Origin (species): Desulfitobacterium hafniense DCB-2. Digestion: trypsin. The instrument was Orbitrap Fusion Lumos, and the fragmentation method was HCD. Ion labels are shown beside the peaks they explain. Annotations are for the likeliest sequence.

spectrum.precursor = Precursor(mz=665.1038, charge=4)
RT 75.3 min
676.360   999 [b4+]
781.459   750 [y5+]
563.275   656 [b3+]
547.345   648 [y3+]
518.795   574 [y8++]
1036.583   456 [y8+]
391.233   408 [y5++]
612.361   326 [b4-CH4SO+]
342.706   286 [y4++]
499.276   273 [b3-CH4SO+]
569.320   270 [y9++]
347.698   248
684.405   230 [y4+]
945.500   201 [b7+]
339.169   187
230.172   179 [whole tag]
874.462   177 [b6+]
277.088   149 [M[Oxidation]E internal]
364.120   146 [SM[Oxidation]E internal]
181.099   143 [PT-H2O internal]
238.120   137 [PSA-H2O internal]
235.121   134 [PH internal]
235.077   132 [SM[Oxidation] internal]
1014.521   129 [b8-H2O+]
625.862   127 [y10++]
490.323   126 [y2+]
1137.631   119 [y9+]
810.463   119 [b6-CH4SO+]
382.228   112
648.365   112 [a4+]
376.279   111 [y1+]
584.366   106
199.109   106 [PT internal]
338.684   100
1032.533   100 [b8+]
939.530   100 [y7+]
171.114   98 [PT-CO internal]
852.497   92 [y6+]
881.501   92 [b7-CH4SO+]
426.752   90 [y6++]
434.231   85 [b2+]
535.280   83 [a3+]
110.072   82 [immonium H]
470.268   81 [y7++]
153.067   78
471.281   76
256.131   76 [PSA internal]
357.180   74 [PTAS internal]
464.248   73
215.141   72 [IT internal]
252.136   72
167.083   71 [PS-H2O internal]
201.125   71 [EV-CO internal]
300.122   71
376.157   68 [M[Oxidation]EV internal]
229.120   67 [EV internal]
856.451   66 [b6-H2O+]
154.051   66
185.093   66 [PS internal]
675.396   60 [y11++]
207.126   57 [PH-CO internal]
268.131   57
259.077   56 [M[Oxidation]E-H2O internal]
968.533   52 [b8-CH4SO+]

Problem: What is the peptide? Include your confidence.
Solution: [TMT6plex]-GM[Oxidation]ELPTASM[Oxidation]EVITPSAPHGNK[TMT6plex] (0.99)

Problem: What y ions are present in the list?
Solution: y1, y2, y3, y4, y5, y6, y7, y8, y9, y10 and y11.